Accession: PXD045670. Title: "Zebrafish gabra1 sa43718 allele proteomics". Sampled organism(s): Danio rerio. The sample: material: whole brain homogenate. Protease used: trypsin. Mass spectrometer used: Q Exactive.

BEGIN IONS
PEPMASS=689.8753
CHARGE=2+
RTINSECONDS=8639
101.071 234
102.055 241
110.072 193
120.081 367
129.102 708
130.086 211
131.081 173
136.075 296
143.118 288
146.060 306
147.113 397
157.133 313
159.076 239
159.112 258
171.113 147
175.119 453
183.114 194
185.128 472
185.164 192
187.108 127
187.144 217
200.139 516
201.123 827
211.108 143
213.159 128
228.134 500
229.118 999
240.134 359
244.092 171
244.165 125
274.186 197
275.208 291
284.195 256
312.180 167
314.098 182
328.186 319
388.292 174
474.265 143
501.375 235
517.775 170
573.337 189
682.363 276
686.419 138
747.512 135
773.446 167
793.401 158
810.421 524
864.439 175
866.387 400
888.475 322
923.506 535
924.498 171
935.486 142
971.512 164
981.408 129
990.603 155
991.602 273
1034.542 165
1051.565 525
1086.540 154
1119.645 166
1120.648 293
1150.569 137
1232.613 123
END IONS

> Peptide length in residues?
11 residues long.

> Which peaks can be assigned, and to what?
229.12 [b2]; 201.12 [a2]; 923.51 [y7]; 1051.57 [y8]; 810.42 [y6]; 175.12 [y1]; 328.19 [b3]; 682.36 [y5]; 102.06 [immonium E]; 101.07 [immonium Q]; 110.07 [immonium H]; 517.78 [y8-NH3++]; 312.18 [y2]; 1034.54 [y8-NH3]; 793.40 [y6-NH3]; 211.11 [b2-H2O]

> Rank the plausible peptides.
DLVQIQQELHR 99%
Probably co-isolated: ASVENEFVLLKK [z=2] - 147.11 [y1]; 159.08 [b2]; 275.21 [y2]; 388.29 [y3]; 501.38 [y4]; 747.51 [y6]; 990.60 [y8]; 1119.65 [y9]